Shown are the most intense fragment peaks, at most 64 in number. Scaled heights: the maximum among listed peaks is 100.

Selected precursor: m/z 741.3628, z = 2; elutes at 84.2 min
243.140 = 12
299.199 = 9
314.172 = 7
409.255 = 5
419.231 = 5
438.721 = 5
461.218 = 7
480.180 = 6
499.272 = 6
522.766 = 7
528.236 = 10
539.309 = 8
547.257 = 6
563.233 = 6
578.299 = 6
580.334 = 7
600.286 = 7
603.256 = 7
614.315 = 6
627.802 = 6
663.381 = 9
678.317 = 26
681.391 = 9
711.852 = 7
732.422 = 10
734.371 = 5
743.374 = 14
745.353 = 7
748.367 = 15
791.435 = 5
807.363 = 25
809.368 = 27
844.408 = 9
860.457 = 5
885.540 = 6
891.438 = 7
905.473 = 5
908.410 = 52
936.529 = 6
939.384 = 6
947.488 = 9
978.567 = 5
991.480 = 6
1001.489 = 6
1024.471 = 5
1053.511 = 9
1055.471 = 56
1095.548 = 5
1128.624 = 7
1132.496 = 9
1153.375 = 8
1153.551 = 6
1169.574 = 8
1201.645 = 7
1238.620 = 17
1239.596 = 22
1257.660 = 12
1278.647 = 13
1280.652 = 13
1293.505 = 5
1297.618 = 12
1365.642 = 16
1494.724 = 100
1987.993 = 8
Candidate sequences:
1. ELALFTEGEGM(ox)LR (prob. 0.99)
Error: -8.2 ppm
Cleavages seen: 6 of 12
Order taken from the database: E1-L2, G8-R13
Peak labels:
- 1055.47: y9+
- 908.41: y8+
- 678.32: y6+
- 807.36: y7+
- 1239.60: y11+
- 528.24: y9++
- 844.41: y8-CH4SO+
- 314.17: b3+
- 991.48: y9-CH4SO+

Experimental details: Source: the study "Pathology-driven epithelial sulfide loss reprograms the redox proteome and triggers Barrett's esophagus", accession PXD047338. The sample analysed here came from Homo sapiens. The protein sample was treated with trypsin for digestion. MS used: timsTOF Pro 2.